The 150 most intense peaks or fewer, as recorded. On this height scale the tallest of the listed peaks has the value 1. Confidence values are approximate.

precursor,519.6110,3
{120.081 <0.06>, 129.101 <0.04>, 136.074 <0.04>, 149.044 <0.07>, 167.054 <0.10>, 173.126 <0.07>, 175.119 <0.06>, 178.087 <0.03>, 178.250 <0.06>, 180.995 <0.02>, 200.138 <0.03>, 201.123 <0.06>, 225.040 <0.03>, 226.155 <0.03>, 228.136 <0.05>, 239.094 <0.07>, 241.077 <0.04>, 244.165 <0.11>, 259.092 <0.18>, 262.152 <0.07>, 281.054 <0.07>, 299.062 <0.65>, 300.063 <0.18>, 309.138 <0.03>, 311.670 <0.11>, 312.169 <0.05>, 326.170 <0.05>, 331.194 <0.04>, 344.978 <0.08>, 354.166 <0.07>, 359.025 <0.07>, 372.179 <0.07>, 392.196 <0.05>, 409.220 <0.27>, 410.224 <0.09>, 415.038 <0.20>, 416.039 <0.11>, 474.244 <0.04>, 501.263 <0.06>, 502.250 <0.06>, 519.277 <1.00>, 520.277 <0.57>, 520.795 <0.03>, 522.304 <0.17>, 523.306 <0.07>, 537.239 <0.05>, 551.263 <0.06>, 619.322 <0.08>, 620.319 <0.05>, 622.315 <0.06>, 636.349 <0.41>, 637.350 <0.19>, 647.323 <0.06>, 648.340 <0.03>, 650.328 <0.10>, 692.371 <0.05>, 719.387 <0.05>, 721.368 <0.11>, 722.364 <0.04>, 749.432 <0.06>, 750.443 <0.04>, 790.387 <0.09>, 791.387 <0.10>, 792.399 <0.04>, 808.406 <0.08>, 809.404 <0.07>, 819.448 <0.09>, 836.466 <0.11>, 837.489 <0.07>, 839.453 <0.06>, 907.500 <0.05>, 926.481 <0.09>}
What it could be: {"VGHNELASLNLFSR": "99%"}
Chemical formula: C68H109N21O21; Theoretical neutral mass: 1555.8107 Da; Error: +0.3 ppm; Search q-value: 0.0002
Identified fragments: 636.349 [y5]; 409.220 [y3]; 637.350 [y5 13C]; 522.304 [y4]; 836.466 [y7]; 721.368 [b7]; 650.328 [b6]; 790.387 [b8-18]; 819.448 [y7-17]; 410.224 [y3 13C]; 619.322 [y5-17]; 808.406 [b8]; 809.404 [b8 13C]; 523.306 [y4 13C]; 262.152 [y2]; 120.081 [F immonium]; 175.119 [y1]; 749.432 [y6]; 907.500 [y8]; 620.319 [y5-17 13C]; 392.196 [y3-17]; 537.239 [b5]; 129.101 [a2]; 722.364 [b7 13C]; 648.340 [b12^2]

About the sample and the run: Conditions of this sample: organism: Saccharomyces cerevisiae. Proteolytic enzyme: trypsin. The method of fragmentation was HCD.